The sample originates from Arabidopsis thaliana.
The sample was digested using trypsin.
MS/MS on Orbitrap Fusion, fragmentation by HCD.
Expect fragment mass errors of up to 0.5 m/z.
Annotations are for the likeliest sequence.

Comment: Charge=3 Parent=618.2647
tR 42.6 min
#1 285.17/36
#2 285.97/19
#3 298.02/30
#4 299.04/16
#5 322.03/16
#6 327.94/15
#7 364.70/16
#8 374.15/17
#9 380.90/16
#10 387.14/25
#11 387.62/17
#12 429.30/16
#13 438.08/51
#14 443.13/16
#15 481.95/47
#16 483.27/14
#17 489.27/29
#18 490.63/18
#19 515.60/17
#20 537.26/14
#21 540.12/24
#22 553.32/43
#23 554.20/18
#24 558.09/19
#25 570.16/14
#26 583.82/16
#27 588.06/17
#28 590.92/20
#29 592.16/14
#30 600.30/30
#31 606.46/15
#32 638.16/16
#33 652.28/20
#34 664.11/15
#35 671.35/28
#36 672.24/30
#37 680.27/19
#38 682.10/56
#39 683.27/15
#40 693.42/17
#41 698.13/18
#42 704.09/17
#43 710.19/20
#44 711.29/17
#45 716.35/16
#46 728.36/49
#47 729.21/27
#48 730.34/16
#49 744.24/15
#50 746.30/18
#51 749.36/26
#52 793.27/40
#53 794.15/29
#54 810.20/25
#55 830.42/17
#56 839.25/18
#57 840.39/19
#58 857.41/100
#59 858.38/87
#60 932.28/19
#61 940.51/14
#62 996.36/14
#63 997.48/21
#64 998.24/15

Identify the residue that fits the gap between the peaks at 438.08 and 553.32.
The spacing comes out at 115.24. That corresponds to aspartate (D), residue mass 115.03.

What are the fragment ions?
438.08 y4 | 553.32 y5 +D | 996.36 y8 +WQE | 285.17 b2 +FH | 443.13 b4 +TG | 671.35 b6 +DI | 728.36 b7 +G | 364.70 b7++ | 857.41 b8 +E | 429.30 b8++ | 554.20 y5 isotope | 729.21 b7 isotope

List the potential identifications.
FHTGDIGEWQEDGSM[Oxidation]K (prob. 99%)

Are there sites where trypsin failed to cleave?
It has none.

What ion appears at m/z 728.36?
The signal at m/z 728.36 is annotated b7: the first 7 residues (FHTGDIG), charge 1+.